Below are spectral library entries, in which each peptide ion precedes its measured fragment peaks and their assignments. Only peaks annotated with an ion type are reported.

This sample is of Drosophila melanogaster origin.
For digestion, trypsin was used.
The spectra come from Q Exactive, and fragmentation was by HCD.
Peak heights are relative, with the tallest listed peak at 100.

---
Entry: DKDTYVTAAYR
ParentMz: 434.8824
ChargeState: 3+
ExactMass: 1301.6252
masses: [136.076,581.304,480.257,409.219,175.119,623.265,338.182,321.156,244.129,359.157,605.254,158.092,226.119,460.202,680.369,595.268,392.193,341.147,442.191,362.134,380.147]
heights: [100.0,83.4,55.8,48.5,48.0,19.6,19.2,15.3,14.0,12.5,12.1,11.8,10.8,9.5,7.5,7.0,6.4,6.4,5.7,5.5,5.5]
assignment: ["imm Y","y5","y4","y3","y1","b5","y2","y2-17","b2","b3","b5-18","y1-17","b2-18","b4","y6","a5","y3-17","b3-18","b4-18","internal DTY-18","internal DTY"]
ID confidence: confident

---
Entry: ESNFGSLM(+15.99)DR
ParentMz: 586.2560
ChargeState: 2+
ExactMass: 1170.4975
masses: [120.081,694.318,630.320,175.119,313.114,777.389,637.297,199.071,102.055,573.295,550.266,437.182,290.146,841.385,189.087,486.267,891.433,373.183,331.124,217.080,676.312,104.053]
heights: [100.0,67.7,67.6,49.7,36.3,24.7,21.1,19.1,18.2,17.9,14.0,11.8,11.7,11.6,10.8,10.5,9.2,8.6,8.2,5.5,5.1,4.1]
assignment: ["imm F","y6","y6-64","y1","b3-18","y7-64","y5","b2-18","a1","y5-64","y4","y3","y2","y7","a2","y4-64","y8-64","y3-64","b3","b2","y6-18","imm M"]
ID confidence: confident

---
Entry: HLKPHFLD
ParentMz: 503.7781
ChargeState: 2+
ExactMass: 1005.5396
masses: [110.072,120.081,223.155,251.150,380.716,307.182,437.260,756.404,382.185,531.261,363.214,247.129,613.357,476.300,869.492,495.271]
heights: [100.0,45.1,33.4,31.3,22.0,9.9,7.7,7.6,6.1,5.9,5.3,4.4,4.3,4.0,3.4,2.9]
assignment: ["imm H","imm F","a2","b2","b6^2","b5^2","b7^2","y6","internal PHF","y4","internal KPH","y2","b5","b4","y7","parent-17^2"]
ID confidence: confident

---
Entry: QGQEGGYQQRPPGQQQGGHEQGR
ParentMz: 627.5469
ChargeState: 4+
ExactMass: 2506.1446
masses: [101.071,136.076,297.119,623.292,186.087,110.072,688.328,868.407,623.041,168.076,169.061,360.197,766.373,830.401,683.318,885.919,258.108,740.345,240.097,822.390,747.346,158.093,821.888,554.278,894.442,232.141,996.448,679.809,175.119,489.248,557.754,490.223,596.632,434.703,553.940,102.055,296.135,425.703,650.984,821.398,425.178,639.810,669.986,314.143,539.220]
heights: [100.0,98.0,89.2,70.6,58.2,54.1,51.9,46.4,46.0,42.4,40.6,39.6,35.1,29.3,26.4,25.8,25.1,24.6,21.7,20.9,20.2,18.5,18.5,18.3,17.8,17.4,17.1,16.9,16.9,15.9,14.9,13.7,13.1,13.0,12.4,12.1,12.1,12.0,11.1,11.1,11.0,11.0,11.0,10.7,9.8]
assignment: ["a1","imm Y","b3-17","parent-17^4","b2","imm H","y13^2","y8","parent-18^4","b2-18","b2-17","y3","y14^2","y15^2","y6","y16-17^2","internal QE","y7","internal QE-18","y15-17^2 13C","b14-18^2","a2","y15-17^2","y15^3 13C","y16^2","y2","y9","y13-17^2","y1","y4","b10-18^2","y9-17^2","y16^3","y8^2","y15^3","imm E","b3-18","y8-18^2","y17^3","y15-18^2","b4-18","y12^2","y18^3","b3","b6-18"]
ID confidence: fairly confident